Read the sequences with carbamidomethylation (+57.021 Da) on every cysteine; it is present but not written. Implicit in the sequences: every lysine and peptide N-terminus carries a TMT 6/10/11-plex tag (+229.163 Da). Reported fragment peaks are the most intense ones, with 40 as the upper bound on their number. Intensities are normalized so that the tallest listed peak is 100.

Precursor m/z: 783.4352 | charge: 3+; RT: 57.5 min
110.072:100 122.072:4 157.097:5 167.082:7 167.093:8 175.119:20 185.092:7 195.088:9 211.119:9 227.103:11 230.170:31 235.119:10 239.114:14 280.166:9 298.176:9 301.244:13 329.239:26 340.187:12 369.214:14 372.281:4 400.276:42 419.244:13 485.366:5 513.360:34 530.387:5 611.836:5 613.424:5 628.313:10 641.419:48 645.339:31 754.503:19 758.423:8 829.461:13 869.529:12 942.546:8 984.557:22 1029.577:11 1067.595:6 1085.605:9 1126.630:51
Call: VAIQLN(+0.98)DTHPSLAIPELMR (confident)
Modified residues: deamidation on N6; Chemical formula: C101[13C]4H175N26[15N]O31S; Share of listed intensity explained: 96%; Backbone bonds with an ion: 16 of 18; Order not shown by the fragments: P15-E16, L17-M18
Peak assignments: 175.119 -> y1; 419.244 -> y3; 645.339 -> y5; 758.423 -> y6; 829.461 -> y7; 942.546 -> y8; 1029.577 -> y9; 1126.630 -> y10; 329.239 -> b1; 400.276 -> b2; 513.360 -> b3; 641.419 -> b4; 754.503 -> b5; 869.529 -> b6; 984.557 -> b7; 1085.605 -> b8; 611.836 -> b9²⁺; 628.313 -> y5-NH3; 1067.595 -> b8-H2O; 301.244 -> a1; 372.281 -> a2; 485.366 -> a3; 613.424 -> a4; 157.097 -> int. PS-CO; 167.082 -> int. PS-H2O; 185.092 -> int. PS; 211.119 -> int. TH-CO; 227.103 -> int. PE; 235.119 -> int. HP; 239.114 -> int. TH; 280.166 -> int. PSL-H2O; 298.176 -> int. PSL; 340.187 -> int. IPE; 369.214 -> int. PSLA; 110.072 -> immonium H; 230.170 -> intact tag

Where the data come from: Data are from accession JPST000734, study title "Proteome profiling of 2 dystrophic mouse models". The sample under study is from Mus musculus. Experimental condition: strain: C57BL/6 background; material: tibialis anterior muscle; health: mixed: healthy and Duchenne muscular dystrophy models; time: 16 weeks of age; multiplexed genotypes: wild type, mdx, mdx52 (3 mice each); fraction: IEF fraction 37. The proteins underwent trypsin digestion. MS2 spectra: HCD, acquired on Q Exactive.